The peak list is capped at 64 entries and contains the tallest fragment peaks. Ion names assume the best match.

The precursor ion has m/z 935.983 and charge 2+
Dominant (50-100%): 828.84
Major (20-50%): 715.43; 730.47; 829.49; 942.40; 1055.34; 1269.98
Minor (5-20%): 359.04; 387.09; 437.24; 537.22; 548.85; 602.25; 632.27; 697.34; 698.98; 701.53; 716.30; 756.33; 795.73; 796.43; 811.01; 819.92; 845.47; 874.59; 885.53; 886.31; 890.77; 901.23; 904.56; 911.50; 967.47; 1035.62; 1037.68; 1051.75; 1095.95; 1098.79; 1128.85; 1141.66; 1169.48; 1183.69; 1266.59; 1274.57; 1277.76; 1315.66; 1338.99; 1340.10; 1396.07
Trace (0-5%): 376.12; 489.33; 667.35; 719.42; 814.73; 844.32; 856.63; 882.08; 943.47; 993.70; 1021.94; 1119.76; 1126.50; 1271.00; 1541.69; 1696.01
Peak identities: y14++ (828.84) | y8+ (942.40) | y6+ (730.47) | y9+ (1055.34) | b8-H2O+ (911.50) | y9-H2O+ (1037.68) | y7+ (845.47) | y14-H2O++ (819.92) | b10+ (1141.66) | y15++ (885.53) | y10+ (1183.69) | y3-NH3+ (387.09) | y13-H2O+ (1541.69) | y8+ isotope (943.47)
Top hit: TLPEC[Carbamidomethyl]SKLPN[Deamidated]NVLQEK
Estimated confidence: very high
Runners-up: none
Modifications: carbamidomethylation on C5 and deamidation on N10; Calculated mass: 1869.9506 Da; Matched intensity: 41%; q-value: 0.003; Source protein: Afamin (AFM, P43652)

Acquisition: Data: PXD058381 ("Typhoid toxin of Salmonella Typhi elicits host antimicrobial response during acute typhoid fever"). The sample comes from Homo sapiens. Sample conditions: material: blood plasma, immunodepleted of 14 abundant proteins. The enzyme used for digestion was trypsin. Instrument: LTQ Orbitrap Elite; fragmentation: CID. Expect fragment mass errors of up to 0.5 m/z.